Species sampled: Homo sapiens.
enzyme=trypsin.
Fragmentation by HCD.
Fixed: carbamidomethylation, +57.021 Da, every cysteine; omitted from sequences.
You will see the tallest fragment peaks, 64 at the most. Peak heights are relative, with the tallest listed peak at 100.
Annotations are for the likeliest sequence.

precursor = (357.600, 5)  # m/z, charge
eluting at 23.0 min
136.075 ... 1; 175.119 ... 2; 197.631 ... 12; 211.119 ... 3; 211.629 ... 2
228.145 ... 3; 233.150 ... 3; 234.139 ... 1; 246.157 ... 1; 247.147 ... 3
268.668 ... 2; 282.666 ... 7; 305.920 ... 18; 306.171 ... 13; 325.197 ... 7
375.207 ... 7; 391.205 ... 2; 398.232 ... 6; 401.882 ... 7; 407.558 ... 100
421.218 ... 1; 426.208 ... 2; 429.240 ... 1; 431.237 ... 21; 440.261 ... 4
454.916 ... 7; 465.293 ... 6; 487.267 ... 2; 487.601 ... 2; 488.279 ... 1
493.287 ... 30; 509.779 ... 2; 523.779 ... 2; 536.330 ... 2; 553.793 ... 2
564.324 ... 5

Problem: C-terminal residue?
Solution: Arginine [R].

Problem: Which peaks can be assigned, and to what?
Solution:
m/z 175.119: y1
m/z 211.119: b2-NH3
m/z 211.629: b4(2+)
m/z 228.145: b2
m/z 246.157: y2
m/z 247.147: b5(2+)
m/z 282.666: b6(2+)
m/z 325.197: b3
m/z 375.207: y10(3+)
m/z 398.232: y7(2+)
m/z 407.558: y11(3+)
m/z 426.208: internal-PGRD
m/z 429.240: b9-NH3(2+)
m/z 431.237: y12(3+)
m/z 440.261: y4
m/z 454.916: y13(3+)
m/z 465.293: a5
m/z 487.267: y14(3+)
m/z 487.601: y14(3+) 13C
m/z 493.287: b5
m/z 536.330: a6
m/z 553.793: y10-NH3(2+)
m/z 564.324: b6

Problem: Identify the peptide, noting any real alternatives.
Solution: ARPPAAPGRDQARPPAR
Confidence in the match: 0.99

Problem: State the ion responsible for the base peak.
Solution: It is y11(3+) at m/z 407.558: the last 11 residues (PGRDQARPPAR), charge 3+.

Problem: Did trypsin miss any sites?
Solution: Cleavage did not occur after R9; the total is 1.

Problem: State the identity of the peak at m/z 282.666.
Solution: The ion b6(2+) accounts for m/z 282.666: the first 6 residues (ARPPAA), charge 2+.

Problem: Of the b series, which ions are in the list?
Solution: b2, b3, b4, b5 and b6.